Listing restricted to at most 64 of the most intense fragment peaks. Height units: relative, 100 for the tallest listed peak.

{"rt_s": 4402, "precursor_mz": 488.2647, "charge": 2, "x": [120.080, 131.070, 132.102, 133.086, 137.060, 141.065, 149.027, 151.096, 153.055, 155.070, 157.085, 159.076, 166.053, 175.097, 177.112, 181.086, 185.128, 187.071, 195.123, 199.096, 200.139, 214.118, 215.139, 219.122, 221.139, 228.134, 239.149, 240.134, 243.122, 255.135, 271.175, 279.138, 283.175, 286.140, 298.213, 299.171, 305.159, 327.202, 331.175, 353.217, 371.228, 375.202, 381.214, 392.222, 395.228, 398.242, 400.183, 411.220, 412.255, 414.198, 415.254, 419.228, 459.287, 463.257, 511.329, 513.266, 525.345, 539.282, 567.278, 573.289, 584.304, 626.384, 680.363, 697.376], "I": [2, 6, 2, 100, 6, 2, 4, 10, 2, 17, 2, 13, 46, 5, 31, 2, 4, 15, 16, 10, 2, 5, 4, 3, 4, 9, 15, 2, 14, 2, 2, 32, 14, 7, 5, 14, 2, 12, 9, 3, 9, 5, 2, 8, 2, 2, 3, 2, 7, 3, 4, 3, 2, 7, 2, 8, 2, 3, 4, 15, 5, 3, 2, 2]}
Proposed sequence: DAVNLALLM(+15.99) - 99%
Modified residues: oxidation on M9
Mass error: +4.3 ppm
Explained intensity: 35%
Backbone bonds with an ion: 7 of 8
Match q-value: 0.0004
Protein: Nuclear pore complex protein Nup205 (NUP205, Q92621)
Residues: 265-273
Organism: Homo sapiens
Precursor neutral mass: 974.515 Da
Residues the ladder does not order: D1-A2
Peak annotations: a2 159.08, y1 166.05, b2 187.07, y2-CH4SO 215.14, y2 279.14, b3 286.14, int LAL 298.21, int NLA 299.17, int VNL 327.20, y3 392.22, int AVNL 398.24, b4 400.18, int NLAL 412.26, y4 463.26, b5 513.27, b6-NH3 567.28, b6 584.30, y6-CH4SO 626.38, b7-NH3 680.36

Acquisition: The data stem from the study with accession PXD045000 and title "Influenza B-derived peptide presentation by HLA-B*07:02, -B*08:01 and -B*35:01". The biological material was derived from Homo sapiens. Sample conditions: strain: C1R.B*35:01; material: B-lymphoblastoid cells; genotype: transfected with HLA-B*35:01; treatment: uninfected; extract: HLA class I peptides immunopurified with W6/32 antibody; fraction: pool 9. There was no protease digestion in this experiment. Tandem mass spectra were obtained on Q Exactive.